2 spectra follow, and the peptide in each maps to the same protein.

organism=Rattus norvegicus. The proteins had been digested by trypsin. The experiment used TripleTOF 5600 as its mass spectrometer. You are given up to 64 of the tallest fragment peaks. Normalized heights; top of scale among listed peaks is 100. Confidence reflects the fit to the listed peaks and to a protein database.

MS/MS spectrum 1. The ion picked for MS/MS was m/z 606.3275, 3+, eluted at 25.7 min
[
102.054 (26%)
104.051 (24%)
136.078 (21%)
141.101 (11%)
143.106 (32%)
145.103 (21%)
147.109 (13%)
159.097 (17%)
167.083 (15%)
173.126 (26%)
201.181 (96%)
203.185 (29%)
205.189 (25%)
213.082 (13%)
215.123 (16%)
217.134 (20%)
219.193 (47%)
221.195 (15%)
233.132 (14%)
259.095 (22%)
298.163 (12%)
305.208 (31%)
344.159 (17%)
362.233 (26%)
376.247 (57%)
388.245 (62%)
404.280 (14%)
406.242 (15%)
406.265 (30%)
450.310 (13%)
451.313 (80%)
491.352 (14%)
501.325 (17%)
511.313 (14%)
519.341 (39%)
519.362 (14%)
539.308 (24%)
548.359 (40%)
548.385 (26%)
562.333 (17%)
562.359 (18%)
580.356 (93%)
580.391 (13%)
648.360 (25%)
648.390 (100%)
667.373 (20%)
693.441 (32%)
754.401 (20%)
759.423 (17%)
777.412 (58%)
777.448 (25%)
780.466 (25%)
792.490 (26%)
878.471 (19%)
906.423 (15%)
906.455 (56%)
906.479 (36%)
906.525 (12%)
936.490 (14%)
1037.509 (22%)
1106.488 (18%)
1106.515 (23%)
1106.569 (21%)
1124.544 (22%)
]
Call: [+304.2054]-TLEEEMSLEK[+304.2054]
Confidence in the match: 99%
Alternatives: none close
Peaks accounted for: 102.054 (Imm-E), 104.051 (Imm-M), 406.265 (b1+), 451.313 (y1+), 491.352 (a2+), 501.325 (b2-H2O+), 519.341 (b2+), 562.359 (y2-H2O+), 580.356 (y2+), 648.390 (b3+), 693.441 (y3+), 759.423 (b4-H2O+), 780.466 (y4+), 878.471 (a5+), 906.479 (b5+), 1037.509 (b6+), 1106.515 (b7-H2O+), 1124.544 (b7+)

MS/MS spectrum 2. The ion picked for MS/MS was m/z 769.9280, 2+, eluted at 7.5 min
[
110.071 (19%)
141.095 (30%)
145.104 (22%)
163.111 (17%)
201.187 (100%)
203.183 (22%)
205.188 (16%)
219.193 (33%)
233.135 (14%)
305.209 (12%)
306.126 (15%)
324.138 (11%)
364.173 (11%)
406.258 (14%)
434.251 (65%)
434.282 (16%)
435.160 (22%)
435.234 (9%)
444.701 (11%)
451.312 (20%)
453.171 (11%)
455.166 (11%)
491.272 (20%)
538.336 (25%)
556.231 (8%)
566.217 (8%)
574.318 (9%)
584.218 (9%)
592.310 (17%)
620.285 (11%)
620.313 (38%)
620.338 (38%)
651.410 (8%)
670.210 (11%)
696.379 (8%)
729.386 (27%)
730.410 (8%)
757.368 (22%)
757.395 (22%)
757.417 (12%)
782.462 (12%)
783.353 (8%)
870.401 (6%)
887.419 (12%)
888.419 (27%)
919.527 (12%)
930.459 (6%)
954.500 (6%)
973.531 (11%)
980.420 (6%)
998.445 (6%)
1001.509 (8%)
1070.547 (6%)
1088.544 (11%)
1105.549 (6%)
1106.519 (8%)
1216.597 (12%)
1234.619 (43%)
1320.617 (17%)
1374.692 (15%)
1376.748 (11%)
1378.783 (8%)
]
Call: [+304.2054]-EGEHMLSK[+304.2054]
Confidence in the match: 99%
Alternatives: none close
Peaks accounted for: 110.071 (Imm-H), 305.209 (intact tag), 406.258 (a1+), 434.251 (b1+), 434.282 (y1-NH3+), 444.701 (b5++), 451.312 (y1+), 455.166 (int GEHM), 491.272 (b2+), 538.336 (y2+), 592.310 (a3+), 620.313 (b3+), 757.368 (b4+), 782.462 (y4+), 870.401 (b5-H2O+), 888.419 (b5+), 919.527 (y5+), 1001.509 (b6+), 1088.544 (b7+)

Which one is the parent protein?
Synaptojanin-1 (Synj1, Q62910).